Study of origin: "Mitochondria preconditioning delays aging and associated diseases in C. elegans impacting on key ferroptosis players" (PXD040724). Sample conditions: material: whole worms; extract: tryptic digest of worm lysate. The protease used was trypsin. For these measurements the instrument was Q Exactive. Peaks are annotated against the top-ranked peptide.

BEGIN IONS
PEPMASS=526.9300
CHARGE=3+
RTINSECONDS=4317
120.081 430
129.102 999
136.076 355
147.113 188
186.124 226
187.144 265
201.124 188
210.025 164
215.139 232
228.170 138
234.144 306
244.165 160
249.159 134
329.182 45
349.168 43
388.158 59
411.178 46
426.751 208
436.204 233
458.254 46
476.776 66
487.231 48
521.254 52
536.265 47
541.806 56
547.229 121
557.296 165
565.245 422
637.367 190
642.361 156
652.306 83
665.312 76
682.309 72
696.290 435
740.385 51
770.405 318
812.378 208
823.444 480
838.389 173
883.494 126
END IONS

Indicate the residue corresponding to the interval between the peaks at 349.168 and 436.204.
The separation is 87.036, consistent with serine (S) at residue mass 87.032.

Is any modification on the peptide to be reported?
No, none to report.

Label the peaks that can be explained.
- y(1)-H2O, 129.102
- y(1), 147.113
- a(2), 186.124
- y(2), 234.144
- KAE internal, 329.182
- y(3), 349.168
- y(4), 436.204
- precursor-NH3+++, 521.254
- y(5)-H2O, 547.229
- y(5), 565.245
- b(6)-H2O, 637.367
- y(6), 696.290
- b(7), 770.405
- b(8), 883.494

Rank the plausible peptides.
NVKAELDLMESDSK
Match confidence: 99%
Runners-up: -

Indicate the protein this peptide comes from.
Probable prefoldin subunit 6 (pfd-6, P52554), residues 40 to 53.

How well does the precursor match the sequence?
Theory gives m/z 526.9275; the error is then +4.7 ppm.

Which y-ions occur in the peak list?
y1, y2, y3, y4, y5 and y6.